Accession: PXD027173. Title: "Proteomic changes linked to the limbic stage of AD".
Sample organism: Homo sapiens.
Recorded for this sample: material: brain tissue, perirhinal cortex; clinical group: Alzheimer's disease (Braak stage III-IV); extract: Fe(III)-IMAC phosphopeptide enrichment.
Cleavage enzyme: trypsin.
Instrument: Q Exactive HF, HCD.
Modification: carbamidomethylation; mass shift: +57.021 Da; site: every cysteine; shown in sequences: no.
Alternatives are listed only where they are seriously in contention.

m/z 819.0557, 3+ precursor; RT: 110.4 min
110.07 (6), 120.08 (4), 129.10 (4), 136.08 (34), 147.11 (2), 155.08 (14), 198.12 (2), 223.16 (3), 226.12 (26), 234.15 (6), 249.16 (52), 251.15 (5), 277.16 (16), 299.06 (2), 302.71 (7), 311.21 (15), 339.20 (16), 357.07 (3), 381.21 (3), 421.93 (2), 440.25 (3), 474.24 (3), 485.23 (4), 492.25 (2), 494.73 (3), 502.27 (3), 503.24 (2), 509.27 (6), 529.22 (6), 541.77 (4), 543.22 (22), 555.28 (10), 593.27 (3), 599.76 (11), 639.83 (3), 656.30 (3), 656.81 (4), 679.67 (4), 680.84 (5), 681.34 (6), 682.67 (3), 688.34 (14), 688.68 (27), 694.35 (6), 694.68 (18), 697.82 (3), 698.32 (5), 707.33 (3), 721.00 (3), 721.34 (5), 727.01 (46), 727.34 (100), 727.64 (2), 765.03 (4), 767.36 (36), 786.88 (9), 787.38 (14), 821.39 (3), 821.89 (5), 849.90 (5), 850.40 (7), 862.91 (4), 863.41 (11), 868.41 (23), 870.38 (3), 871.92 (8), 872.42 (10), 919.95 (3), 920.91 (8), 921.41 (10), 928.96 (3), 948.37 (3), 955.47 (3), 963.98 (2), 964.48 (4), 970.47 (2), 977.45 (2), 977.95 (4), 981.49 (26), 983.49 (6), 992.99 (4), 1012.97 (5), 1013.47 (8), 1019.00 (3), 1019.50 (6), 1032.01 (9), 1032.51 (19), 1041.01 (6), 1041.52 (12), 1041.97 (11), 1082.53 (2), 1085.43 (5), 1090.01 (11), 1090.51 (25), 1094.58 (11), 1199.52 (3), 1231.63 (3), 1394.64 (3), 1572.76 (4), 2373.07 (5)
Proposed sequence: YLPGAITS(ph)PDEHILTPDSSFSK
How sure: confident
Modifications: phosphorylation on S8
Formula: C107H164N25O39P
Error: +3.9 ppm
Explained intensity: 64%
Cleavages seen: 16 of 21
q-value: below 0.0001
Protein match: Microtubule-associated protein 1A (MAP1A, P78559)
Species: Homo sapiens
Order taken from the database: Y1-L2, P3-G4, P9-D10, P16-D17
Interpreted peaks: {"727.34": "y20+++ isotope", "249.16": "a2", "727.01": "y20+++", "767.36": "y7", "136.08": "immonium Y", "981.49": "y9", "226.12": "int. PGA", "1090.51": "y20++ isotope", "868.41": "y8", "339.20": "int. LPGA", "277.16": "b2", "787.38": "y14++ isotope", "1041.52": "y20-H3PO4++ isotope", "1090.01": "y20++", "1094.58": "y10", "872.42": "y16-H3PO4++ isotope", "555.28": "y5", "921.41": "y16++ isotope", "786.88": "y14++", "1013.47": "y18++ isotope", "871.92": "y16-H3PO4++", "920.91": "y16++", "850.40": "y8-H2O", "681.34": "y12++ isotope", "110.07": "immonium H", "234.15": "y2", "1041.01": "y20-H3PO4++", "1012.97": "y18++", "821.89": "y15-H3PO4++ isotope", "680.84": "y12++", "1572.76": "y14", "964.48": "y18-H3PO4++ isotope", "120.08": "immonium F", "977.95": "y17++ isotope", "129.10": "y1-H2O", "821.39": "y15-H3PO4++", "381.21": "y3", "440.25": "int. PGAIT", "870.38": "y15++", "502.27": "b5", "1231.63": "y11", "147.11": "y1", "977.45": "y17++", "963.98": "y18-H3PO4++"}